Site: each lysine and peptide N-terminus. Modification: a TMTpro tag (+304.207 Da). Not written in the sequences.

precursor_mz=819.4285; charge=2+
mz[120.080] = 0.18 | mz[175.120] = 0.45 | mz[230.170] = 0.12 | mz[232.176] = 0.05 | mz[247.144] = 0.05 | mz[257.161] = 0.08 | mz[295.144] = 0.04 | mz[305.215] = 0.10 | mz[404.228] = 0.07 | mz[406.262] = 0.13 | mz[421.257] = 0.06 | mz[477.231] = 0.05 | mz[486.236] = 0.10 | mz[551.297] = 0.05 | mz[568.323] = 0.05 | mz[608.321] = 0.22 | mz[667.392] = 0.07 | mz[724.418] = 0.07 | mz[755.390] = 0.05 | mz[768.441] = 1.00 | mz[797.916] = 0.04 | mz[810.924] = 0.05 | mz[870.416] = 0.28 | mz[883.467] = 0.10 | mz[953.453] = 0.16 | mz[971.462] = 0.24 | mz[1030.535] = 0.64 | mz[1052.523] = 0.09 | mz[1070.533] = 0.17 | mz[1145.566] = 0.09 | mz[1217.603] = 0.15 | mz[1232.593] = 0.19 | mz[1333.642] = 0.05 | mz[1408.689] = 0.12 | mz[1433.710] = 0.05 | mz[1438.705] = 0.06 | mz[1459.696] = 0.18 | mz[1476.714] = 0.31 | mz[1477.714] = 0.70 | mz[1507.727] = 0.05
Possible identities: {"TSDFDTVFFVR": "firm"}
Modified residues: only the fixed ones
Chemical formula: C70[13C]7H113N15[15N]2O22
Calculated monoisotopic mass: 1636.8422 Da
Mass error: +0.2 ppm
Intensity explained: 70%
Cleavages seen: 9 of 10
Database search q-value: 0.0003
Order not shown by the fragments: F9-V10
Marked peaks: imm(F) (120.080), y1 (175.120), VF internal (247.144), y2-NH3 (257.161), FF internal (295.144), whole tag (305.215), y3-NH3 (404.228), b1 (406.262), y3 (421.257), y4-NH3 (551.297), y4 (568.323), b3 (608.321), y5 (667.392), b4 (755.390), y6 (768.441), b5 (870.416), y7 (883.467), b6-H2O (953.453), b6 (971.462), y8 (1030.535), b7-H2O (1052.523), b7 (1070.533), y9 (1145.566), b8 (1217.603), y10 (1232.593)

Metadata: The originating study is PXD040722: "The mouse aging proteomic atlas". Sample: Mus musculus. Sample details: strain: C57BL/6J; genotype: wild type; mixed in run: ages 6, 15, 24 and 30 months. Protein cleavage by trypsin. Data acquired on Orbitrap Fusion Lumos.